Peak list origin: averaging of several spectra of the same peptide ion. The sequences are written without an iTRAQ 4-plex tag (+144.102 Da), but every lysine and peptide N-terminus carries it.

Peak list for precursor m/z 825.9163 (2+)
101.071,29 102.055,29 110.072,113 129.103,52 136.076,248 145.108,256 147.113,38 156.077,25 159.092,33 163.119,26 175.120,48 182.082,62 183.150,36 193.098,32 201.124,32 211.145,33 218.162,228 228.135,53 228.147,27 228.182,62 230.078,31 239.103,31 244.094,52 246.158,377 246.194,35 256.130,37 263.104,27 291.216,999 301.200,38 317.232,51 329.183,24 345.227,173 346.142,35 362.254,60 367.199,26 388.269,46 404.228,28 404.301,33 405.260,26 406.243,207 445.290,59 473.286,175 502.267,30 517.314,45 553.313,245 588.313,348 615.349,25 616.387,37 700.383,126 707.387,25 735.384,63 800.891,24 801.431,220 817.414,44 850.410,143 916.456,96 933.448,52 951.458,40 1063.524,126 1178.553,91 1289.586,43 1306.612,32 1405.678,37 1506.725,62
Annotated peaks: 291.216 y1 | 406.243 y2 | 553.313 y3 | 700.383 y4 | 801.431 y5 | 916.456 y6 | 1063.524 y7 | 1178.553 y8 | 1306.612 y9 | 1405.678 y10 | 246.158 b1 | 345.227 b2 | 473.286 b3 | 588.313 b4 | 735.384 b5 | 850.410 b6 | 951.458 b7 | 1289.586 y9-NH3 | 933.448 b7-H2O | 218.162 a1 | 317.232 a2 | 445.290 a3 | 707.387 a5 | 817.414 prec-NH3 2+ | 228.135 internal VQ | 244.094 internal QD | 263.104 internal DF | 101.071 imm(Q) | 145.108 whole tag
Possible sequences:
* TVQDFDTFFDK (99%)
Explained intensity: 74%; Source protein: Bifunctional glucose-6-phosphate 1-dehydrogenase/6-phosphogluconolactonase (GluPho, Q8IKU0); Protein positions: 380-390; Residues whose order the peaks leave open: none

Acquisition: The sample under study is from Plasmodium falciparum. Fragmentation used: HCD.